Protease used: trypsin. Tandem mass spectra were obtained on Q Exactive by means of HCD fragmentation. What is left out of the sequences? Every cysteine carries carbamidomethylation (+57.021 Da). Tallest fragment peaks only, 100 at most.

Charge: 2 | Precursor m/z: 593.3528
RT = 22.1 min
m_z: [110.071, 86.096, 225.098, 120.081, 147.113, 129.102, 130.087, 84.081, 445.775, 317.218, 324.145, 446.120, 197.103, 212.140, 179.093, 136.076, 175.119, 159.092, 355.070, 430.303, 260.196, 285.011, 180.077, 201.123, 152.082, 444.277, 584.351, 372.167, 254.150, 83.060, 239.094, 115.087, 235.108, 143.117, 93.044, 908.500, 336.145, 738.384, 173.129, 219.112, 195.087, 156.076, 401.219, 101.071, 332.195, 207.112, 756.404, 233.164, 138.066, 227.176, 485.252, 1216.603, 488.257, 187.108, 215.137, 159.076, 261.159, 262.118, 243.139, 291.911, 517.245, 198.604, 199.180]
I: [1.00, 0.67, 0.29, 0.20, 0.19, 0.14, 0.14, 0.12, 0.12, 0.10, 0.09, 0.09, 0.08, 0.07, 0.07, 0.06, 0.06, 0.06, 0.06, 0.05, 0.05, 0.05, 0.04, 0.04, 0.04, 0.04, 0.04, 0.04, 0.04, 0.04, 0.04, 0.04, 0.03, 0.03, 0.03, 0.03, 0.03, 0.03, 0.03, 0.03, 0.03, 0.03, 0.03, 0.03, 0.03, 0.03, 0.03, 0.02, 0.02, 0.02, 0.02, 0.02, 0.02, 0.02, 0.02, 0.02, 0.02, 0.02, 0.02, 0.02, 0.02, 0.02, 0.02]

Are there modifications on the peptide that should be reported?
No, nothing to report.

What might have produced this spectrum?
HSFIASLLGIK, very strong

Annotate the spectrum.
ion	m/z
imm. K-NH3	84.081
imm. L/I	86.096
imm. H	110.071
imm. F	120.081
y1-H2O+	129.102
y1-NH3+	130.087
y1+	147.113
internal AS	159.076
internal SL-CO	173.129
a2+	197.103
internal LL-CO	199.180
internal SL	201.123
internal SF-CO	207.112
b2+	225.098
internal LL	227.176
internal FI-CO	233.164
internal SF	235.108
y2+	260.196
internal FI	261.159
y3+	317.218
internal FIA	332.195
b3+	372.167
y4+	430.303
b4+	485.252
precursor-H2O++	584.351
b7+	756.404
b9-H2O+	908.500

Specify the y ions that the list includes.
y1, y2, y3 and y4.

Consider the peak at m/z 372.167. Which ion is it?
The peak at m/z 372.167 is b3+: the first 3 residues (HSF), charge 1+.